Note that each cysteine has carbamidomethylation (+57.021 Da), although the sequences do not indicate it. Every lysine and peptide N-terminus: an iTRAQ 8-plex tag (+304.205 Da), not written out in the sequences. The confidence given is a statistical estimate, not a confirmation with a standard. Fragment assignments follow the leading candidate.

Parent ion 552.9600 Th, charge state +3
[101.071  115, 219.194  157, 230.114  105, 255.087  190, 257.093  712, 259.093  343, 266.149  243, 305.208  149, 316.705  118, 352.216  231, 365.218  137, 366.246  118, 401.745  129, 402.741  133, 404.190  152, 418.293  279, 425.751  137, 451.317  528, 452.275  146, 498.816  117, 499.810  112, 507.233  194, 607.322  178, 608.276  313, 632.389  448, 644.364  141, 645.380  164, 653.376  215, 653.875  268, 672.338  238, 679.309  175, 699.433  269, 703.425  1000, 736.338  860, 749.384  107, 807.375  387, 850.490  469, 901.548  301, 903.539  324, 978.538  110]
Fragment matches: 507.23 (y4) | 608.28 (y5 +T) | 679.31 (y6 +A) | 736.34 (y7 +G) | 807.38 (y8 +A) | 404.19 (y8^2) | 418.29 (b1 +L) | 632.39 (b3 +VD) | 703.43 (b4 +A) | 850.49 (b5 +F) | 978.54 (b7 +AG) | 672.34 (y7-CH4SO) | 230.11 (int. GAT) | 305.21 (tag ion)
Leading candidate: LVDAFAGATNAM[+15.9949]R - near certain, 99%
PTMs: oxidation on M12; Molecular formula: C64[13C]7H117N20[15N]O22S; Theoretical neutral mass: 1655.8608 Da; Mass error: -1.6 ppm; Share of listed intensity explained: 46%; Bond coverage: 8 of 12; Protein match: Saccharopine dehydrogenase NADP binding domain-containing protein (PTTT1_LOCUS36154, A0A8J9SDT4); Species: Phaeodactylum tricornutum; Neutral mass: 1655.858 Da; Order taken from the database: V2-D3, N10-R13

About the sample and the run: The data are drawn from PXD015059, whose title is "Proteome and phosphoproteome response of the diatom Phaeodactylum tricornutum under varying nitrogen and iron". Organism: Phaeodactylum tricornutum. Conditions of this sample: material: cells. Proteins were cut into peptides with trypsin. Measured on LTQ Orbitrap Velos.